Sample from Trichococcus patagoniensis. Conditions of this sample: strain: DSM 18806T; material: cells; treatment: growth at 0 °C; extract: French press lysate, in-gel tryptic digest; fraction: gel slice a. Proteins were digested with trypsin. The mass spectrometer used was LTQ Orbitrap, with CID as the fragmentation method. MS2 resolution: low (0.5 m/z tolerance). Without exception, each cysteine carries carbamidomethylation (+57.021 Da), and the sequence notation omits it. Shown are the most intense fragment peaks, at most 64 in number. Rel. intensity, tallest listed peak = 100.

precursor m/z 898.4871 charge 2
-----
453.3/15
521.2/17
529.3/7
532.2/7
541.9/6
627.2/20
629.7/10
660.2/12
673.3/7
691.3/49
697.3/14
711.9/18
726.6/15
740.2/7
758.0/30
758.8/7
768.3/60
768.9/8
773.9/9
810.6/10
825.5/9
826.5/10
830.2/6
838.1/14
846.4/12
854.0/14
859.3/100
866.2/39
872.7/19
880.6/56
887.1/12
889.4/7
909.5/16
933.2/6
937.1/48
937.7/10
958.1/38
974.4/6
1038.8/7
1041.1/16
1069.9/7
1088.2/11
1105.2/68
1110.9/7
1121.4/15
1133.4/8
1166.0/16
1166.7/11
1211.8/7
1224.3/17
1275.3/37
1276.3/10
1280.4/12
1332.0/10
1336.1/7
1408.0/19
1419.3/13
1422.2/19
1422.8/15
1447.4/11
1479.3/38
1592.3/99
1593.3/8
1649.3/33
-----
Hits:
1) LFLM[+15.9949]GIM[+15.9949]VTQNQALGK	fairly confident, 90%
Formula: C79H134N20O23S2
Calculated monoisotopic mass: 1794.9372 Da
Bond coverage: 10 of 15
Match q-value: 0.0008
Precursor neutral mass: 1794.960 Da
Fragment ions:
- 758.0: y(7)
- 859.3: y(8)
- 958.1: y(9)
- 1105.2: y(10)
- 1275.3: y(12)
- 711.9: y(13)^2
- 768.3: y(14)^2
- 691.3: b(6)
- 838.1: b(7)
- 937.1: b(8)
- 1280.4: b(11)
- 1479.3: b(13)
- 1649.3: b(15)
- 740.2: y(7)-H2O
- 1088.2: y(10)-NH3
- 673.3: b(6)-H2O
- 889.4: p-H2O^2
- 1276.3: y(12) M+1